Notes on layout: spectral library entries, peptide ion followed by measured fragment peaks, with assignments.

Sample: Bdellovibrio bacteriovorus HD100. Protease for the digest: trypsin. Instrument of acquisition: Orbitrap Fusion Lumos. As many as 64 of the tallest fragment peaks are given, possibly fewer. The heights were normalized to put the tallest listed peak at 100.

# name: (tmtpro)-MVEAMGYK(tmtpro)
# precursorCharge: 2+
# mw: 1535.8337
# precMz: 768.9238
Peak	MZ	rel. int.	assignment
1	226.815	21
2	226.831	15
3	230.170	29
4	232.177	12
5	233.179	12
6	305.214	38	whole tag
7	388.288	10
8	390.303	18
9	404.282	4
10	408.260	8	a1
11	418.298	62
12	436.255	26	b1
13	450.316	4
14	451.319	99	y1
15	489.335	57
16	535.323	11	b2
17	550.388	14
18	566.347	8
19	574.425	6
20	602.419	38
21	607.409	37
22	614.386	6	y2
23	619.445	4
24	664.368	17	b3
25	671.404	19	y3
26	678.446	32
27	702.480	5
28	730.478	32
29	735.402	21	b4
30	745.352	4
31	750.433	9
32	759.977	8
33	802.447	10	y4
34	807.490	27
35	831.521	4
36	859.519	41
37	866.449	6	b5
38	873.484	10	y5
39	888.500	5
40	918.524	11
41	923.466	11	b6
42	926.517	4
43	930.559	26
44	935.548	19
45	987.579	22
46	1002.526	11	y6
47	1048.632	19
48	1058.529	5	a7
49	1058.656	7
50	1086.532	5	b7
51	1086.648	20
52	1101.599	9	y7
53	1119.664	29
54	1216.693	5
55	1232.753	9
56	1304.781	8
57	1358.805	8
58	1375.859	37
59	1376.843	100
60	1377.825	11
61	1379.711	21
62	1379.856	16
63	1381.711	15
64	1381.844	25
Est. probability: 0.99